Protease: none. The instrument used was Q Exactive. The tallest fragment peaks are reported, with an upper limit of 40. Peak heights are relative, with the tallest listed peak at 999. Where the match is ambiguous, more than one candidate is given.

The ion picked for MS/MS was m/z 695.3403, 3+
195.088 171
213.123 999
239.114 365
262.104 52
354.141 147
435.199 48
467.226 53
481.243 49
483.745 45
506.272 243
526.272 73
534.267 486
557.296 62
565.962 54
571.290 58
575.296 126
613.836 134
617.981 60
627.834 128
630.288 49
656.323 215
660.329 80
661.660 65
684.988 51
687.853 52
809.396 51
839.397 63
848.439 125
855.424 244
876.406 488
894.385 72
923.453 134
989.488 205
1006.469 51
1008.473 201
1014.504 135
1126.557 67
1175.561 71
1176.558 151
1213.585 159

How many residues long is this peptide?
17 amino acid residues.

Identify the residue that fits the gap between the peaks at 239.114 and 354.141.
The interval measures 115.027 and matches aspartate (D), residue mass 115.027.

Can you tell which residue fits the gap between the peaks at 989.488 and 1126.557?
Observed 137.069, residue mass 137.059, matched to histidine (H).

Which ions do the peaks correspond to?
660.329 -> y5; 876.406 -> y7 +SE; 989.488 -> y8 +I; 1126.557 -> y9 +H; 1213.585 -> y10 +S; 809.396 -> y13^2 +YIQ; 923.453 -> y15^2 +DL; 661.660 -> y16^3 +H; 239.114 -> b2 +TH; 354.141 -> b3 +D; 467.226 -> b4 +L; 630.288 -> b5 +Y; 839.397 -> b14-NH3^2

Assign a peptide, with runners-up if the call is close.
{"THDLYIQSHISENREEI": "99%"}